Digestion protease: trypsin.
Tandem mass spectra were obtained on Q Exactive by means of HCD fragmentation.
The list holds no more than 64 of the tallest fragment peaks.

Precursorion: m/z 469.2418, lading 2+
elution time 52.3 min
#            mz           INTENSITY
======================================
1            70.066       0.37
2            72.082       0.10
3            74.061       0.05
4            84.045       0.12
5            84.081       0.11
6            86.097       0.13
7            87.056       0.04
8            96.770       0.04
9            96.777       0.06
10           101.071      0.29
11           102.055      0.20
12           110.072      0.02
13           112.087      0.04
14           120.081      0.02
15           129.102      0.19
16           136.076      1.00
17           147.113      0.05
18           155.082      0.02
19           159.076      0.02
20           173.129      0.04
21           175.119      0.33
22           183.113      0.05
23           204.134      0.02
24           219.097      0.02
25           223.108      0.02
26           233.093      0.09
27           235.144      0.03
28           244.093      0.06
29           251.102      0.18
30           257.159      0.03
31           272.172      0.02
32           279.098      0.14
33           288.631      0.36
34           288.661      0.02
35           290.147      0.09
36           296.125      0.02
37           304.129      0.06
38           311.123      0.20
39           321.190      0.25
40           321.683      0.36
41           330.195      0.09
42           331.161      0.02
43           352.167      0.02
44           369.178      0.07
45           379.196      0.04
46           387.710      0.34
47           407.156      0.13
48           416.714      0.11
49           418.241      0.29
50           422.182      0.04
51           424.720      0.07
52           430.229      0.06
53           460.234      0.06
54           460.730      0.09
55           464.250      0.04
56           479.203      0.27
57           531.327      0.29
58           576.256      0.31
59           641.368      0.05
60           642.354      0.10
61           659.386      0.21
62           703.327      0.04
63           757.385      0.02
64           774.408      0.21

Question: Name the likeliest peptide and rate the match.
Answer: YDQIKDR (99%)

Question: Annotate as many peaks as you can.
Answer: 84.05 (Imm-Q-NH3), 84.08 (Imm-K-NH3), 86.10 (Imm-L/I), 101.07 (Imm-Q), 112.09 (Imm-R-NH3), 136.08 (Imm-Y), 175.12 (y1), 244.09 (DQ internal), 251.10 (a2), 257.16 (y4-H2O^2+), 279.10 (b2), 290.15 (y2), 321.19 (y5-H2O^2+), 321.68 (y5-NH3^2+), 330.20 (y5^2+), 379.20 (y6-NH3^2+), 387.71 (y6^2+), 407.16 (b3), 418.24 (y3), 460.23 (prec-H2O^2+), 460.73 (prec-NH3^2+), 531.33 (y4), 641.37 (y5-H2O), 642.35 (y5-NH3), 659.39 (y5), 757.39 (y6-NH3), 774.41 (y6)

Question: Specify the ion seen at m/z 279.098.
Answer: That's b2 at m/z 279.098, in other words the first 2 residues (YD), charge 1+.

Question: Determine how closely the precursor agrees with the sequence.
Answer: Theoretical m/z 469.2405; mass error +2.7 ppm.